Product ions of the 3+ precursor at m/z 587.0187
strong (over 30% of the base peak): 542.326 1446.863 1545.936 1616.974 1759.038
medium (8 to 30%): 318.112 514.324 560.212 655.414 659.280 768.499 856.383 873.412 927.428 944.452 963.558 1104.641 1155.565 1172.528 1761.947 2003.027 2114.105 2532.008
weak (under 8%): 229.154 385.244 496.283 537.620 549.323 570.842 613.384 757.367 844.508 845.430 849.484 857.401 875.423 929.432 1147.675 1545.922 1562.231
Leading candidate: AAAVEVHK[hydroxyisobutyryl]VLLPGLQK (tentative, 40%)
Precursor neutral mass: 1758.034 Da
Ions assigned: y5 (542.33) | y6 (655.41) | y7 (768.50) | y12 (1446.86) | y13 (1545.94) | y14 (1616.97) | y15++ (844.51) | b9++ (496.28) | b10 (1104.64) | prec (1759.04)

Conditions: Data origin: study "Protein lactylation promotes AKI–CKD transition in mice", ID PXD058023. Species: Mus musculus. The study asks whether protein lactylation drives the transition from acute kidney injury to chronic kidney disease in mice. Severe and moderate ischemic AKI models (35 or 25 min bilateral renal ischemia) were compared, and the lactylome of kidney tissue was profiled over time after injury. Experimental condition: material: kidney. Peptides were generated by digestion with trypsin. Instrument of acquisition: timsTOF Pro. Charge deconvolution was applied to those fragments whose charge was readable.